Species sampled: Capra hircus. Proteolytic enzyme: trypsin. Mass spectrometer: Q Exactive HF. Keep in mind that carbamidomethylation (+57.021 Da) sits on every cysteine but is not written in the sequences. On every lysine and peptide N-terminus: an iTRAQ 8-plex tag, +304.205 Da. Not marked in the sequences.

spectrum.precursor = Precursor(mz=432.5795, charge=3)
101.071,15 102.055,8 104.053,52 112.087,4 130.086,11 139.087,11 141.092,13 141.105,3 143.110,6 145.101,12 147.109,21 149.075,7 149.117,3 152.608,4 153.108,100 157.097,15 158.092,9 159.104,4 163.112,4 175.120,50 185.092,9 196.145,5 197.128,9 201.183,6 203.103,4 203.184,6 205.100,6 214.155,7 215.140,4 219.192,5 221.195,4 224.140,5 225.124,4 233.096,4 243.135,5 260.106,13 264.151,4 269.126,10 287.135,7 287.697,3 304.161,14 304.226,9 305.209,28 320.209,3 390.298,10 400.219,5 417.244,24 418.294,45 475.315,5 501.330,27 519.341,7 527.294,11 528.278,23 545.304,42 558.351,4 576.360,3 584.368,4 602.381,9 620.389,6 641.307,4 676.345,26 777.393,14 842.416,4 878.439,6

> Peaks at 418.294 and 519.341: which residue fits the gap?
They sit 101.047 apart, and that matches threonine (T) (residue mass 101.048).

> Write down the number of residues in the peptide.
A total of 8 residues.

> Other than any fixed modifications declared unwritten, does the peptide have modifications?
No, none to report.

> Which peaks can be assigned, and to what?
y1 +R	175.120
y2 +E	304.161
y3 +L	417.244
y4 +Q	545.304
y5 +M	676.345
y6 +T	777.393
y7 +T	878.439
b1 +I	418.294
b2 +T	519.341
b3 +T	620.389
y1-NH3	158.092
y2-NH3	287.135
y3-NH3	400.219
y4-H2O	527.294
y4-NH3	528.278
y4-H2O 2+	264.151
b2-H2O	501.330
b3-H2O	602.381
a1	390.298
internal-TT-H2O	185.092
internal-TT	203.103
internal-TM-CO	205.100
internal-LE-CO	215.140
internal-LE-H2O	225.124
internal-TM	233.096
internal-LE	243.135
internal-MQ	260.106
Imm-Q	101.071
Imm-E	102.055
Imm-M	104.053
Imm-R-NH3	112.087

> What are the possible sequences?
ITTMQLER
Conf.: very strong, 99%